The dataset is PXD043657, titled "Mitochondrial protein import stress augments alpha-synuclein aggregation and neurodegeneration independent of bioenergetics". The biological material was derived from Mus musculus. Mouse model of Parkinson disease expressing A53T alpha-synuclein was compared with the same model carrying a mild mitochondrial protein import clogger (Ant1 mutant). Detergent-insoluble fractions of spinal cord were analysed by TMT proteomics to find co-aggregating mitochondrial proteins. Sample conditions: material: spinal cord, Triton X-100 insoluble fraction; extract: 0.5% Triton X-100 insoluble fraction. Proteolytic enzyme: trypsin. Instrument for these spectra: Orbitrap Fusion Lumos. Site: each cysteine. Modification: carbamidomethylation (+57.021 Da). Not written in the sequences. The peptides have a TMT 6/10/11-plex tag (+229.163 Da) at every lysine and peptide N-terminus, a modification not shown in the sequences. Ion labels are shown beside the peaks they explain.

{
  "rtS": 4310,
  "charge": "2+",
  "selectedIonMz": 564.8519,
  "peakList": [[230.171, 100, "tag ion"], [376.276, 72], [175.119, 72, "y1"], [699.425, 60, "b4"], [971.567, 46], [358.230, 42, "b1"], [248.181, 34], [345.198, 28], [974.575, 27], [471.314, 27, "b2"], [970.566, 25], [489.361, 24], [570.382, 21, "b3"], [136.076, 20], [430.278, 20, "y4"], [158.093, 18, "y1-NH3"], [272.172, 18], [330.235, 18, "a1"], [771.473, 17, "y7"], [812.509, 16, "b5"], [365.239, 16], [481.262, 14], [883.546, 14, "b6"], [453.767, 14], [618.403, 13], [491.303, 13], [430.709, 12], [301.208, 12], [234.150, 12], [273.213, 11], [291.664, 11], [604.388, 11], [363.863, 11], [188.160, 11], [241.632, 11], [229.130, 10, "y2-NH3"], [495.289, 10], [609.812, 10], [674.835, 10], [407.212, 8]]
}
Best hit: QLVEIAAR
ID confidence: 99%
Alternatives: none close
Chemical formula: C47[13C]4H90N13[15N]O14 | Explained intensity: 46% | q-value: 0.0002 | Source protein: Voltage-dependent calcium channel subunit alpha-2/delta-1 (Cacna2d1, O08532) | Protein's organism: Mus musculus | Measured neutral mass: 1127.689 Da | Stretches of unproven order: none